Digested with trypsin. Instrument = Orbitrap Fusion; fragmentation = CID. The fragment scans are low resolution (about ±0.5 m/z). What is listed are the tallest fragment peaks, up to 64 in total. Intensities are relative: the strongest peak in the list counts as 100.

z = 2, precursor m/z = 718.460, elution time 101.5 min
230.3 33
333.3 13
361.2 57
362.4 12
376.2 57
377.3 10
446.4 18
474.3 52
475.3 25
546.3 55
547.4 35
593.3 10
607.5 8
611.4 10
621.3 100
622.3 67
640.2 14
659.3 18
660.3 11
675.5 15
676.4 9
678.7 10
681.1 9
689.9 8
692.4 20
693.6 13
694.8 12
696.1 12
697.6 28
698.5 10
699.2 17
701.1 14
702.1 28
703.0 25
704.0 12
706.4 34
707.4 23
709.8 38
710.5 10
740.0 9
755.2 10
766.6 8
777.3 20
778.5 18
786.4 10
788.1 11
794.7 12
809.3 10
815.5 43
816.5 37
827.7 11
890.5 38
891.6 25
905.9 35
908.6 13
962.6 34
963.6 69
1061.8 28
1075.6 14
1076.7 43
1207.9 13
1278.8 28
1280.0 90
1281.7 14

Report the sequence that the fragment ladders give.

With a charge of 2+, the precursor at m/z 718.460 amounts to 1434.905 Da as a neutral molecule.

From a start of water plus a proton (19.018), the y ions read from the C-terminal end:
y1 376.2: +357.2 = K(+229.16)
y? 546.3: +170.1 = maybe A + V, or G + L/I; order not shown
y? 815.5: +269.2 = maybe L/I + R; order not shown
y? 962.6: +147.1 = F
y? 1075.6: +113.0 = L/I
Subtracting the last y ion from MH+: 360.3 = M with the terminal +229.16

Here is the b series, read from the N-terminus and starting from a proton (1.007):
b1 361.2: +360.2 = M with the terminal +229.16
b2 474.3: +113.1 = L/I
b3 621.3: +147.0 = F
b? 777.3: +156.0 = maybe R, or G + V; order not shown
b? 890.5: +113.2 = L/I
From the final b ion to the whole peptide (MH+ minus water): 527.4 = an open gap

Combined: [TMT6plex]-MLF(156.0 Da)L(170.1 Da)K[TMT6plex]. These steps give only the mass of each gap. L = Leu or Ile.

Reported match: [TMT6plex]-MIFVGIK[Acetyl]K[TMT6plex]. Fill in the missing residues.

- VG: calculated 156.090, observed 156.0
- K[Acetyl]: calculated 170.106, observed 170.1
Calculated mass 1434.904 Da; observed 1434.905 Da.

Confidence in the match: confident, 99%
Annotation: 376.2 -> y1; 546.3 -> y2; 815.5 -> y5; 962.6 -> y6; 1075.6 -> y7; 361.2 -> b1; 474.3 -> b2; 621.3 -> b3; 777.3 -> b5; 890.5 -> b6; 333.3 -> a1; 446.4 -> a2; 593.3 -> a3; 692.4 -> a4; 709.8 -> precursor-18^2+; 362.4 -> b1 isotope; 377.3 -> y1 isotope; 891.6 -> b6 isotope